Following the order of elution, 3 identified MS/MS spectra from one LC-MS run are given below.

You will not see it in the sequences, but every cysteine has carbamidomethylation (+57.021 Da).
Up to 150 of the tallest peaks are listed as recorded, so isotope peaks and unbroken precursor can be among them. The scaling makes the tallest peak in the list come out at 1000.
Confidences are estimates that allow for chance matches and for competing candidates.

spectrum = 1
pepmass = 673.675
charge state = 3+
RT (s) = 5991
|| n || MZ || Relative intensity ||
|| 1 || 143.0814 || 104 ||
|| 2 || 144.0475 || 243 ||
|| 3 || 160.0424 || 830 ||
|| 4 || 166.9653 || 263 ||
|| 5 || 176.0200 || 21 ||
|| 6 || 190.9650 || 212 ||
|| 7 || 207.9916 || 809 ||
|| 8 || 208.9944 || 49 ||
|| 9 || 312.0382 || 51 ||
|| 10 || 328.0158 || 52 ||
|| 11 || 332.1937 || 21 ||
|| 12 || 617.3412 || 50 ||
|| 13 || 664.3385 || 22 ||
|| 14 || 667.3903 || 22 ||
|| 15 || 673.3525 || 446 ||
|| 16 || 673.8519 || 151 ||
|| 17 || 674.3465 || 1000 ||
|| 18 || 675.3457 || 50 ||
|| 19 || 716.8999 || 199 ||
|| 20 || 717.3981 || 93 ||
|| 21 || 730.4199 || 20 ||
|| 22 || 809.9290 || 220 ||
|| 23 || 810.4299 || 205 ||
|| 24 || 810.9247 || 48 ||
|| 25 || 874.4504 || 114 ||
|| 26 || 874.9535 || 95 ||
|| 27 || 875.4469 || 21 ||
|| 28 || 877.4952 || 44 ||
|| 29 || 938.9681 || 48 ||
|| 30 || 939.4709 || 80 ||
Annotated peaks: 617.3412: y_5; 730.4199: y_6 +I; 877.4952: y_7 +F; 716.8999: y_13++; 809.9290: y_15++ +GE; 874.4504: y_16++ +E; 938.9681: y_17++ +E; 143.0814: b_2 +AA; 717.3981: y_13++ isotope; 810.4299: y_15++ isotope; 810.9247: y_15++ 2nd isotope; 874.9535: y_16++ isotope; 939.4709: y_17++ isotope
Top hit: AAEEGEGAADKLFIQEGRK (probable)
Explained intensity: 24% | Backbone bonds with an ion: 7 of 18 | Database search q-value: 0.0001 | From protein: Beta-ketodecanoyl-(Acyl-carrier-protein) synthase (PP_4545, Q88EC1) | Position in protein: 264-282 | Observed mass: 2018.003 Da | Order not fixed by the main ion series: G5-E6, G7-L12, Q15-K19

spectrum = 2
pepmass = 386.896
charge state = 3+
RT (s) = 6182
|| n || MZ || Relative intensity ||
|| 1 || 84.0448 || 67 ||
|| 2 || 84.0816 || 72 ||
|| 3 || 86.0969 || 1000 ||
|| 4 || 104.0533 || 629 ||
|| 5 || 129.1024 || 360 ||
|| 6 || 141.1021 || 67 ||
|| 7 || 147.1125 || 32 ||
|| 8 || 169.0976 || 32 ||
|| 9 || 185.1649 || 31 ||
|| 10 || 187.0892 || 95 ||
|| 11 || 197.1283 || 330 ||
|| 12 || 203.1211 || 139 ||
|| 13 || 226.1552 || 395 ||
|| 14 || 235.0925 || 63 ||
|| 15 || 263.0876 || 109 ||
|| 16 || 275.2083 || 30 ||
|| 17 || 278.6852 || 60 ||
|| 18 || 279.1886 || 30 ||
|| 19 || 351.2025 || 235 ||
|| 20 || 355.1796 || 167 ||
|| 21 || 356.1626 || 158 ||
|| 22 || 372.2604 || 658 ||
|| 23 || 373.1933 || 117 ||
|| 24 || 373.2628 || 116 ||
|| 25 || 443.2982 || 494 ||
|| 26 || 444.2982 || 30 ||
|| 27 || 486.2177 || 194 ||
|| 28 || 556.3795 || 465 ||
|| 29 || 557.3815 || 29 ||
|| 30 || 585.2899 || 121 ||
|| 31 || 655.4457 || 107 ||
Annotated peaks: 147.1125: y_1 +K; 275.2083: y_2 +K; 372.2604: y_3 +P; 443.2982: y_4 +A; 556.3795: y_5 +I; 655.4457: y_6 +V; 373.1933: b_3 +QLM; 129.1024: y_1-H2O; 355.1796: b_3-H2O; 356.1626: b_3-NH3; 486.2177: b_4-H2O; 585.2899: b_5-H2O; 141.1021: int(AP-CO); 169.0976: int(AP); 226.1552: int(PK); 235.0925: int(MM-CO); 263.0876: int(MM); 84.0448: imm. Q-NH3; 84.0816: imm. K-NH3; 86.0969: imm. L/I; 104.0533: imm. M; 373.2628: y_3 isotope; 444.2982: y_4 isotope; 557.3815: y_5 isotope
Top hit: QLMMVIAPKK (confident)
Explained intensity: 86% | Backbone bonds with an ion: 7 of 9 | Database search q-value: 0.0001 | From protein: Translation initiation factor IF-3 (infC, Q88K26) | Position in protein: 172-181 | Observed mass: 1157.666 Da | Order not fixed by the main ion series: Q1-M3

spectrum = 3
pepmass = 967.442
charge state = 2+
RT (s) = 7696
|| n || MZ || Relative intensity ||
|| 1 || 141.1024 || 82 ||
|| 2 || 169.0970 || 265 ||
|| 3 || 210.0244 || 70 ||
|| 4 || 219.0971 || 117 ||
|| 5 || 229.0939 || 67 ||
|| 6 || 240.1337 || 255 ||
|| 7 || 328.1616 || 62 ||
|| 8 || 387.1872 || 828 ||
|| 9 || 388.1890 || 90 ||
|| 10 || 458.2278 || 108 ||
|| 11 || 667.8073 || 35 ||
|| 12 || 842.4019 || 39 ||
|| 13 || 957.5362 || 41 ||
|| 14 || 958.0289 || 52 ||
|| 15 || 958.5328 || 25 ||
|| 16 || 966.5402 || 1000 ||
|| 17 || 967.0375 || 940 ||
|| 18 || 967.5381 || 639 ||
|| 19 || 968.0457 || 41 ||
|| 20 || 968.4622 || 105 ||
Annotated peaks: 219.0971: y_2 +AE; 387.1872: y_4 +PA; 458.2278: y_5 +A; 229.0939: b_2 +NN; 328.1616: b_3 +V; 842.4019: b_9; 141.1024: int(AP-CO); 169.0970: int(AP); 240.1337: int(AAP); 388.1890: y_4 isotope
Top hit: NNVAGGTEVYAEEAAAPAAE (probable)
Explained intensity: 39% | Backbone bonds with an ion: 6 of 19 | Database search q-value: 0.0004 | From protein: Small ribosomal subunit protein uS2 (rpsB, Q88MI0) | Position in protein: 226-245 | Observed mass: 1932.869 Da | Order not fixed by the main ion series: A4-V9, Y10-A15, P17-A18, A19-E20

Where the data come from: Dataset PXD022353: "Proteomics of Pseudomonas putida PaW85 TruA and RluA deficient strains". Sampled organism(s): Pseudomonas putida KT2440. Recorded for this sample: strain: PaW85 (KT2440 isogenic); material: whole cells; genotype: truA deletion; medium: M9 glucose + casamino acids; time: mid-log phase. Peptides were produced with trypsin as the protease. Source instrument: LTQ Orbitrap XL.